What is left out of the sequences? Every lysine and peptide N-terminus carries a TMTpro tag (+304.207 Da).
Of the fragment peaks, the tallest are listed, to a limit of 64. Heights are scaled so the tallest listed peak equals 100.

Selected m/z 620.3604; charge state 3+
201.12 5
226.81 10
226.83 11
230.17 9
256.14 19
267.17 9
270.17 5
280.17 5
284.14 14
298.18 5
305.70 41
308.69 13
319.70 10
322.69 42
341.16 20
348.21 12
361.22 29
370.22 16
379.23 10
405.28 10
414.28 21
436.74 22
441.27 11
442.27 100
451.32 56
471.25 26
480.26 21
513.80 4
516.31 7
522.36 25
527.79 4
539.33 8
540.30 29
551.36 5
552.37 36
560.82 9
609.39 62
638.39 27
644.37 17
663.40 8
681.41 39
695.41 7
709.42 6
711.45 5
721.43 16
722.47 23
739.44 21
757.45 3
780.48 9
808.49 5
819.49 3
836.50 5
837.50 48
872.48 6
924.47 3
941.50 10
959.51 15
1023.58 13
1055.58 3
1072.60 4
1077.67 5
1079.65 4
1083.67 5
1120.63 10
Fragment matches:
y1	451.32
y2	552.37
y3	681.41
y4	780.48
y5	837.50
y6	1023.58
y7	1120.63
y7 2+	560.82
b1	442.27
b2	539.33
b2 2+	270.17
b3	638.39
b3 2+	319.70
b4	739.44
b4 2+	370.22
b5	836.50
b7 2+	540.30
y3-H2O	663.40
y5-H2O	819.49
b4-H2O	721.43
b4-H2O 2+	361.22
a1	414.28
a4	711.45
int. VT	201.12
int. PW-CO	256.14
int. PVT-H2O	280.17
int. PW	284.14
int. PVT	298.18
int. PWG	341.16
Match: HPVTPWGVQ(+0.98)TK (very high)
Modifications: deamidation on Q9 | Molecular formula: C74[13C]14H137N17[15N]4O22 | Monoisotopic mass: 1858.0598 Da | Error: -0.2 ppm | Explained intensity: 56% | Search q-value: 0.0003 | Measured neutral mass: 1858.059 Da

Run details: The protein sample was treated with trypsin for digestion. Data were collected on Orbitrap Fusion Lumos.